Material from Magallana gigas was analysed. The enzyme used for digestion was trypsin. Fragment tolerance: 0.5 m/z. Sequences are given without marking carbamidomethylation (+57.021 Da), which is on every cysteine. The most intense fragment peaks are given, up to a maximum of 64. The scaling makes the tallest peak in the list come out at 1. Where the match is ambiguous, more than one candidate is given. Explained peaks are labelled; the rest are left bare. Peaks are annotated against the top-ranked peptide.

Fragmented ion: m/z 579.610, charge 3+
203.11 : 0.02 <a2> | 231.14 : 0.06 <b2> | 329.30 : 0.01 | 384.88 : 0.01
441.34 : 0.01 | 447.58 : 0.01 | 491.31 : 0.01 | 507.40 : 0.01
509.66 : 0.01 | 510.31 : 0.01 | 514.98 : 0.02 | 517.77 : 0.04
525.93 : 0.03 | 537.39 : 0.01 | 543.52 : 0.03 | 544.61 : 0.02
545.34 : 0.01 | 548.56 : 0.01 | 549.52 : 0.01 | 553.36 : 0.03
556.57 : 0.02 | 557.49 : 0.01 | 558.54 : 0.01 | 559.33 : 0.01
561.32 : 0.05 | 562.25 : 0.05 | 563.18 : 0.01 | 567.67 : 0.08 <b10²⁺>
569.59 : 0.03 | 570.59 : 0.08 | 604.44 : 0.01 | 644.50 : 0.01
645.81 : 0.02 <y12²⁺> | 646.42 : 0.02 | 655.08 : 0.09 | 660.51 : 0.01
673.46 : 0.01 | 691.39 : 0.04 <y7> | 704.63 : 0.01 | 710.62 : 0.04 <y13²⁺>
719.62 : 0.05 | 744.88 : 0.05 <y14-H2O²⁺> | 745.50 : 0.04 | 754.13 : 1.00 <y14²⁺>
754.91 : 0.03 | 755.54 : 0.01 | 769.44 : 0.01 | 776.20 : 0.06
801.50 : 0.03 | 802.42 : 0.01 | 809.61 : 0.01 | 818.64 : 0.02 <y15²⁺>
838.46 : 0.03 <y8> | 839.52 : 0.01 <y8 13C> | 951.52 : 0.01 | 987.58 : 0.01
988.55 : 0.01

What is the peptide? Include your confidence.
TESEMAHLFSLSDAAK [confident, 99%]

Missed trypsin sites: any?
None.

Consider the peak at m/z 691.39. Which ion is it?
The ion y7 gives the peak at m/z 691.39; it corresponds to the last 7 residues (SLSDAAK), charge 1+.

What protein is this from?
Mitochondrial import receptor subunit TOM70 (CGI_10009693, K1R9P5), residues 551 to 566; it is shared, with other genes numbering 2.